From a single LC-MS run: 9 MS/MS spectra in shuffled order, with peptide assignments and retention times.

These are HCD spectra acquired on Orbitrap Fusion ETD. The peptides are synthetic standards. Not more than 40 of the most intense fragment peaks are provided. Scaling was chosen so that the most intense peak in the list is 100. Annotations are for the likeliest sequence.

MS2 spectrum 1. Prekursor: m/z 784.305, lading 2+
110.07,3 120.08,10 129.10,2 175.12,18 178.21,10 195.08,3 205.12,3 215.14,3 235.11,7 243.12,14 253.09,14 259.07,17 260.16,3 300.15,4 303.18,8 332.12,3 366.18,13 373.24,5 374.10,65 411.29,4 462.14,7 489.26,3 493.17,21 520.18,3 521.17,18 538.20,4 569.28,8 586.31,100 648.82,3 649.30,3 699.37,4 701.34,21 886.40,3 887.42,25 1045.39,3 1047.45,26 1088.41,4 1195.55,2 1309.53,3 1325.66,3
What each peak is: 175.12 (y1 +R), 303.18 (y2 +Q), 489.26 (y3 +W), 586.31 (y4 +P), 701.34 (y5 +D), 887.42 (y6 +W), 1047.45 (y7 +C(+57.02)), 1309.53 (y9 +DF), 259.07 (b2 +(-17.03)-QM(+15.99)), 374.10 (b3 +D), 521.17 (b4 +F), 569.28 (y4-NH3), 195.08 (b2-CH4SO), 493.17 (a4), 462.14 (C(+57.02)WD internal), 120.08 (imm. F)
Best candidate: (-17.03)-QM(+15.99)DFC(+57.02)WDPWQR - near certain
Retention time: 51.0 min

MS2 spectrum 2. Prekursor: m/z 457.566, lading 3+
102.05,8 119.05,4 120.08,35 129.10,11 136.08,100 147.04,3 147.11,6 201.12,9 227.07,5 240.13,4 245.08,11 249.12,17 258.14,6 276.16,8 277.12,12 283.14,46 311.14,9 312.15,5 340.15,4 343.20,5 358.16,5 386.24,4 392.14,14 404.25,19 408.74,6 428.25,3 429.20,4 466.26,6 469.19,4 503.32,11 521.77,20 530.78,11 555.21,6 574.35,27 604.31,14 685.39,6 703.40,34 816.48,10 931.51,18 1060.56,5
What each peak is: 147.11 (y1 +K), 276.16 (y2 +E), 404.25 (y3 +K), 503.32 (y4 +V), 574.35 (y5 +A), 703.40 (y6 +E), 816.48 (y7 +I), 408.74 (y7^2), 931.51 (y8 +D), 466.26 (y8^2), 1060.56 (y9 +E), 530.78 (y9^2), 604.31 (y10^2 +F), 311.14 (b2 +YF), 555.21 (b4 +ED), 129.10 (y1-H2O), 258.14 (y2-H2O), 386.24 (y3-H2O), 685.39 (y6-H2O), 343.20 (y6-H2O^2), 521.77 (y9-H2O^2), 283.14 (a2), 227.07 (ED-H2O internal), 245.08 (ED internal), 249.12 (FE-CO internal), 277.12 (FE internal), 340.15 (EDI-H2O internal), 358.16 (EDI internal), 392.14 (FED internal), 428.25 (EAVK internal), 429.20 (DIEA internal), 102.05 (imm. E), 120.08 (imm. F), 136.08 (imm. Y)
Best candidate: YFEDIEAVKEK - near certain
Retention time: 29.2 min

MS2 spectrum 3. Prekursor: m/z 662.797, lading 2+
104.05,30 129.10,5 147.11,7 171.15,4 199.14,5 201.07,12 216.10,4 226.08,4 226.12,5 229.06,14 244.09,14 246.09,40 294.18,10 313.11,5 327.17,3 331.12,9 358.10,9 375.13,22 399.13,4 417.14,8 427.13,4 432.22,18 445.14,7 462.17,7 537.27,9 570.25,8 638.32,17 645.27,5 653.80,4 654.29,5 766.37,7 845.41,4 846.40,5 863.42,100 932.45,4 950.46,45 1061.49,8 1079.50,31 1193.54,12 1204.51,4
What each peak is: 147.11 (y1 +K), 294.18 (y2 +F), 537.27 (y4 +NE), 638.32 (y5 +T), 766.37 (y6 +Q), 863.42 (y7 +P), 432.22 (y7^2), 950.46 (y8 +S), 1079.50 (y9 +E), 1193.54 (y10 +N), 246.09 (b2 +MN), 375.13 (b3 +E), 462.17 (b4 +S), 129.10 (y1-H2O), 845.41 (y7-H2O), 846.40 (y7-NH3), 932.45 (y8-H2O), 1061.49 (y9-H2O), 229.06 (b2-NH3), 358.10 (b3-NH3), 445.14 (b4-NH3), 654.29 (prec-NH3^2), 216.10 (TN internal), 226.08 (NE-H2O internal), 226.12 (PQ internal), 244.09 (NE internal), 313.11 (NES-H2O internal), 327.17 (PQT internal), 331.12 (NES internal), 570.25 (PQTNE internal), 104.05 (imm. M)
Best candidate: MNESPQTNEFK - near certain
Retention time: 21.4 min

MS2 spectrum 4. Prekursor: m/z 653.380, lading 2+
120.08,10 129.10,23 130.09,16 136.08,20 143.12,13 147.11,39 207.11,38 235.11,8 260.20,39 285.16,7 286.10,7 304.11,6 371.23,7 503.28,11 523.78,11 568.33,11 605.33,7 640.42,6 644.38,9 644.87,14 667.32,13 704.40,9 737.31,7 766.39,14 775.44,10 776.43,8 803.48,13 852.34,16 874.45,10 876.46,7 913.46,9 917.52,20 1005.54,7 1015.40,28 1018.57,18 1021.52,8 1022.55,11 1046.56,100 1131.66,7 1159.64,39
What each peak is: 147.11 (y1 +K), 260.20 (y2 +L), 503.28 (y4 +NE), 1022.55 (y8), 568.33 (y9^2 +I), 371.23 (b4), 640.42 (b6 +RI), 803.48 (b7 +Y), 917.52 (b8 +N), 1046.56 (b9 +E), 523.78 (b9^2), 1159.64 (b10 +L), 129.10 (y1-H2O), 130.09 (y1-NH3), 1005.54 (y8-NH3), 143.12 (a2), 1018.57 (a9), 1131.66 (a10), 644.38 (prec-H2O^2), 644.87 (prec-NH3^2), 136.08 (imm. Y)
Best candidate: GLISRIYNELK - near certain
Retention time: 42.4 min

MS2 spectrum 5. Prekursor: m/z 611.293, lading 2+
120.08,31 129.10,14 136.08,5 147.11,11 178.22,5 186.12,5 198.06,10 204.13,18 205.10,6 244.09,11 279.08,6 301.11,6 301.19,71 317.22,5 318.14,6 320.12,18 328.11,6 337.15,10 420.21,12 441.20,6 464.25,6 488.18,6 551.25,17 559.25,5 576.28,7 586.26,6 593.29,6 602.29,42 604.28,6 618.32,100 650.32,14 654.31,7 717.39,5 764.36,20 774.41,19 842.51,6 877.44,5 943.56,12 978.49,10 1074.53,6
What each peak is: 147.11 (y1 +K), 204.13 (y2 +G), 420.21 (y4 +SE), 551.25 (y5 +M), 650.32 (y6 +V), 764.36 (y7 +N), 877.44 (y8 +L), 978.49 (y9 +T), 244.09 (b2 +QD), 129.10 (y1-H2O), 186.12 (y2-H2O), 328.11 (b3-NH3), 441.20 (b4-NH3), 654.31 (b6-NH3), 602.29 (prec-H2O^2), 318.14 (VMS internal)
Best candidate: QDTLNVMSEGK - near certain
Retention time: 27.6 min

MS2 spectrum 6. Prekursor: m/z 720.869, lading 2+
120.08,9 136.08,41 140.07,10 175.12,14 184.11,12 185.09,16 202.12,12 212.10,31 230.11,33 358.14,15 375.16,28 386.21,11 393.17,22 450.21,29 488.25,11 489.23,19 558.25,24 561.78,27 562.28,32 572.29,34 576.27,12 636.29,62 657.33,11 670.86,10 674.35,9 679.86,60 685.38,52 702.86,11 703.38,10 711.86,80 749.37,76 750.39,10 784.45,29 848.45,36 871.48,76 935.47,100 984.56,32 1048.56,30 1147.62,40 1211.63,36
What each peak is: 175.12 (y1 +R), 450.21 (y3 +QM(+15.99)), 636.29 (y4 +W), 749.37 (y5 +L), 848.45 (y6 +V), 935.47 (y7 +S), 1048.56 (y8 +L), 1211.63 (y9 +Y), 230.11 (b2 +QT), 393.17 (b3 +Y), 386.21 (y3-CH4SO), 572.29 (y4-CH4SO), 685.38 (y5-CH4SO), 784.45 (y6-CH4SO), 871.48 (y7-CH4SO), 984.56 (y8-CH4SO), 1147.62 (y9-CH4SO), 212.10 (b2-H2O), 375.16 (b3-H2O), 488.25 (b4-H2O), 489.23 (b4-NH3), 576.27 (b5-NH3), 674.35 (b6-H2O), 202.12 (a2), 711.86 (prec-H2O^2), 136.08 (imm. Y), 750.39 (y5 13C)
Best candidate: QTYLSVLWQM(+15.99)R - near certain
Retention time: 46.3 min

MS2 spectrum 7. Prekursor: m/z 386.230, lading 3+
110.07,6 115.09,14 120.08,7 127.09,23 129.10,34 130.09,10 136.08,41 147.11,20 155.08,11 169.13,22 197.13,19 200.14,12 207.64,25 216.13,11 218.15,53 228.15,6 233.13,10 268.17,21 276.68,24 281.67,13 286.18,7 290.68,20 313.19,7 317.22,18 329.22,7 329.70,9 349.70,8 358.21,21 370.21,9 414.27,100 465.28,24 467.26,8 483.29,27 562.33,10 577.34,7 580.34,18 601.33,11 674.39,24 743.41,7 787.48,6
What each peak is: 147.11 (y1 +K), 218.15 (y2 +A), 317.22 (y3 +V), 414.27 (y4 +P), 207.64 (y4^2), 577.34 (y5 +Y), 674.39 (y6 +P), 787.48 (y7 +L), 155.08 (b2 +GP), 370.21 (b4 +SK), 483.29 (b5 +L), 580.34 (b6 +P), 290.68 (b6^2), 743.41 (b7 +Y), 129.10 (y1-H2O), 130.09 (y1-NH3), 200.14 (y2-H2O), 465.28 (b5-H2O), 562.33 (b6-H2O), 281.67 (b6-H2O^2), 127.09 (a2), 169.13 (PV-CO internal), 197.13 (PV internal), 216.13 (SK internal), 268.17 (PVA internal), 313.19 (PSK internal), 329.22 (SKL internal), 136.08 (imm. Y)
Best candidate: GPSKLPYPVAK - near certain
Retention time: 35.3 min

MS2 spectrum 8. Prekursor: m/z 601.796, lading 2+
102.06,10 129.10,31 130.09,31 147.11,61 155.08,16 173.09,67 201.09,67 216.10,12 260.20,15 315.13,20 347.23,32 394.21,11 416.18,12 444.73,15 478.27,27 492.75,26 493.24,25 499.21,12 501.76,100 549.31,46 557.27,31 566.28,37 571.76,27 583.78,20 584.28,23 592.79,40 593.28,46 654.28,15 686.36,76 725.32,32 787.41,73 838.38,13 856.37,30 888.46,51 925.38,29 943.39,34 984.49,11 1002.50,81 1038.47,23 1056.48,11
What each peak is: 147.11 (y1 +K), 260.20 (y2 +I), 347.23 (y3 +S), 478.27 (y4 +M), 549.31 (y5 +A), 686.36 (y6 +H), 787.41 (y7 +T), 394.21 (y7^2), 888.46 (y8 +T), 444.73 (y8^2), 1002.50 (y9 +N), 501.76 (y9^2), 566.28 (y10^2 +E), 201.09 (b2 +AE), 315.13 (b3 +N), 416.18 (b4 +T), 654.28 (b6 +TH), 725.32 (b7 +A), 856.37 (b8 +M), 943.39 (b9 +S), 1056.48 (b10 +I), 129.10 (y1-H2O), 130.09 (y1-NH3), 984.49 (y9-H2O), 492.75 (y9-H2O^2), 493.24 (y9-NH3^2), 557.27 (y10-H2O^2), 499.21 (b5-H2O), 925.38 (b9-H2O), 1038.47 (b10-H2O), 173.09 (a2), 592.79 (prec-H2O^2), 593.28 (prec-NH3^2), 216.10 (NT internal), 102.06 (imm. E)
Best candidate: AENTTHAMSIK - near certain
Retention time: 16.0 min

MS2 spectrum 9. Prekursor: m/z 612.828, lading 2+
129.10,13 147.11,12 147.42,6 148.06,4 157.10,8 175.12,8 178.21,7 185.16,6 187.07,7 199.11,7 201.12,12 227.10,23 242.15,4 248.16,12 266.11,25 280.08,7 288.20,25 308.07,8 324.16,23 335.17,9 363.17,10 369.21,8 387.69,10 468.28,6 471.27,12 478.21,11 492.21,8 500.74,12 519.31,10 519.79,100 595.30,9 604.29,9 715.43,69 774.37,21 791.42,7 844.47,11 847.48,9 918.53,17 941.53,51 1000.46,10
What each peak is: 147.11 (y1 +K), 248.16 (y2 +T), 519.31 (y5 +TAV), 715.43 (y7 +PV), 844.47 (y8 +E), 941.53 (y9 +P), 471.27 (y9^2), 519.79 (y10^2 +P), 187.07 (b2 +EG), 129.10 (y1-H2O), 266.11 (b3-H2O), 363.17 (b4-H2O), 492.21 (b5-H2O), 199.11 (PE-CO internal), 201.12 (VT internal), 227.10 (PE internal), 324.16 (PPE internal), 369.21 (PVTA internal), 468.28 (PVTAV internal), 595.30 (PEPVTA internal)
Best candidate: EGPPEPVTAVTK - near certain
Retention time: 25.6 min